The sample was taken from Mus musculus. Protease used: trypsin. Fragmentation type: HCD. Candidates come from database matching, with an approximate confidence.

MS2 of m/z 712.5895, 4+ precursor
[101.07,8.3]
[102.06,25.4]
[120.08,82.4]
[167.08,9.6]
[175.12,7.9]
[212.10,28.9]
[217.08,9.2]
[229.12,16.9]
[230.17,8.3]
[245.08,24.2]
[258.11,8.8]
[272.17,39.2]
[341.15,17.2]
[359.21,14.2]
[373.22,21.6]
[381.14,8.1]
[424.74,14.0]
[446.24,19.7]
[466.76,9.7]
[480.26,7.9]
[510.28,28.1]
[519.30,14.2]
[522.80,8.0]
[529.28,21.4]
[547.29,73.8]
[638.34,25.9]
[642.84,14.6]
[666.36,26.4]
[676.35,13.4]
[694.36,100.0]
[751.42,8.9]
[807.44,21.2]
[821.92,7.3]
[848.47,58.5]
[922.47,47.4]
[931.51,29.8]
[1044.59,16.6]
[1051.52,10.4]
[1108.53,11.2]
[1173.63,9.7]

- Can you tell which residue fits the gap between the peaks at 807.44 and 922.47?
  gap=115.03; residue=aspartate (D); residue mass=115.03

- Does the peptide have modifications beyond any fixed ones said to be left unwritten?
  Yes, the peptide carries a TMT 6/10/11-plex tag on the N-terminus and phosphorylation on T15.

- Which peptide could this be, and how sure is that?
  [+229.1629]-ESTFLDEGPNEQEIT[+79.9663]PLQHTPR
Probability correct: 0.99

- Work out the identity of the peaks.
  y1 +R	175.12
y2 +P	272.17
y3 +T	373.22
y4 +H	510.28
y5 +Q	638.34
y6 +L	751.42
y7 +P	848.47
y7++	424.74
b1 +[+229.1629]-E	359.21
b2 +S	446.24
b3 +T	547.29
b4 +F	694.36
b5 +L	807.44
b6 +D	922.47
b7 +E	1051.52
b8 +G	1108.53
y8-H3PO4	931.51
y9-H3PO4	1044.59
y9-H3PO4++	522.80
y10-H3PO4	1173.63
b3-H2O	529.28
b4-H2O	676.35
a3	519.30
a4	666.36
internal PN	212.10
internal DE-CO	217.08
internal LD	229.12
internal DE	245.08
internal EQ	258.11
internal PNE	341.15
internal LQHT	480.26
Imm-Q	101.07
Imm-E	102.06
Imm-F	120.08
whole tag	230.17

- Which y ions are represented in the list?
  y1, y2, y3, y4, y5, y6 and y7.

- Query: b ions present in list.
  b1, b2, b3, b4, b5, b6, b7 and b8.

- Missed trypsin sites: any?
  No missed cleavages.

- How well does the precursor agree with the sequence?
  With a calculated m/z of 712.5904, the error comes to -1.3 ppm.